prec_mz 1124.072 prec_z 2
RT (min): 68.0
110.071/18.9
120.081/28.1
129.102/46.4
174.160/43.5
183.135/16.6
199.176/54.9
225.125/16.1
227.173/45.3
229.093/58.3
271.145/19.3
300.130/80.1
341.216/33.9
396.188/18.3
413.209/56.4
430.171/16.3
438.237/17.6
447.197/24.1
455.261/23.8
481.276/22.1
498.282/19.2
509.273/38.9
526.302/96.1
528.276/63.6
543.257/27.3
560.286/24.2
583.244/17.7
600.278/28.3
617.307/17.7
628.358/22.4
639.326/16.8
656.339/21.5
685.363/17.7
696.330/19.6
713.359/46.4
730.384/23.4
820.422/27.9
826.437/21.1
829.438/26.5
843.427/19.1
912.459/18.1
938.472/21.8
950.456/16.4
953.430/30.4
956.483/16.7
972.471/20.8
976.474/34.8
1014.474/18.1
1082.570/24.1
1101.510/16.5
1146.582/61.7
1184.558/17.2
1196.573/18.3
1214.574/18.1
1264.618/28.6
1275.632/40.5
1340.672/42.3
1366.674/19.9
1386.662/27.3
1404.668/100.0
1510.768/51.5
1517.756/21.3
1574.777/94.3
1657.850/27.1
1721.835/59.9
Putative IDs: {"IINNAFGIEEGLM(ox)TTVHSITA": "confident"}
Chemical formula: C98H159N25O33S | Monoisotopic mass: 2246.1253 Da | Share of listed intensity explained: 60% | Bond coverage: 13 of 20 | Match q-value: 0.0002 | Measured neutral mass: 2246.129 Da | Peptide ends: one end was not made by the enzyme | Order not shown by the fragments: G11-L12, T14-V16, H17-S18, I19-A21
Peak annotations: 110.07 [immonium H]; 120.08 [immonium F]; 227.17 [b2]; 229.09 [int. NN]; 300.13 [int. NNA]; 341.22 [b3]; 438.24 [b4-NH3]; 447.20 [int. NNAF]; 455.26 [b4]; 509.27 [b5-NH3]; 526.30 [b5]; 528.28 [y5]; 656.34 [b6-NH3]; 713.36 [b7-NH3]; 730.38 [b7]; 826.44 [b8-NH3]; 829.44 [y8]; 972.47 [b18^2]; 976.47 [y9]; 1146.58 [y11]; 1275.63 [y12]; 1340.67 [y13-CH4SO]; 1386.66 [y13-H2O]; 1404.67 [y13]; 1510.77 [y15-CH4SO]; 1517.76 [y14]; 1574.78 [y15]; 1657.85 [y16-CH4SO]; 1721.84 [y16]

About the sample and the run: The proteins were cleaved with trypsin.